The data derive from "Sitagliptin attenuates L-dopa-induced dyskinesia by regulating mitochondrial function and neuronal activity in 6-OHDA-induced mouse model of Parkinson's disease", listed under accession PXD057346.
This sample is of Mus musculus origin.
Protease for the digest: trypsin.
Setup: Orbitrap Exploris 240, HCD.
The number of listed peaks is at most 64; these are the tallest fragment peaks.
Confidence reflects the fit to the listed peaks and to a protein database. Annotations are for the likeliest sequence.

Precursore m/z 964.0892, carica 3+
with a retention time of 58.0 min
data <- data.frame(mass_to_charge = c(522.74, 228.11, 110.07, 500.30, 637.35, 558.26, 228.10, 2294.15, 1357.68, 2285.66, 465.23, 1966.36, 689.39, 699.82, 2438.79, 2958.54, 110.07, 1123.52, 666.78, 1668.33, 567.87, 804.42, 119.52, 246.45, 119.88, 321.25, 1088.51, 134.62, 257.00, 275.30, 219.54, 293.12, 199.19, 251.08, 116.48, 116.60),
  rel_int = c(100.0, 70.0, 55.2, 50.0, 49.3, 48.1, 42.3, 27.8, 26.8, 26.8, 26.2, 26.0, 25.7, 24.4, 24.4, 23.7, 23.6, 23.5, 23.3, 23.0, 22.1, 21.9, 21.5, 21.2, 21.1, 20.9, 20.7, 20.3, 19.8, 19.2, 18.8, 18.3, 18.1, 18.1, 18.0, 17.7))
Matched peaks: 110.07 [H immonium] | 465.23 [b7++] | 500.30 [b4+] | 522.74 [b8++] | 558.26 [b9++] | 637.35 [b5+] | 666.78 [b11++] | 689.39 [y4-CH4SO+] | 804.42 [y5-CH4SO+]
Best candidate: [TMT6plex]-GGGVHYEDAC[Carbamidomethyl]GELEFGDDETM[Oxidation]K[TMT6plex]
How sure: good
Alternatives: nothing close
Modified residues: a TMT 6/10/11-plex tag on the N-terminus, carbamidomethylation on C10, oxidation on M21 and a TMT 6/10/11-plex tag on K22
Molecular formula: C116[13C]8H186N28[15N]2O45S2
Calculated monoisotopic mass: 2889.2839 Da
Precursor mass error: -13.2 ppm
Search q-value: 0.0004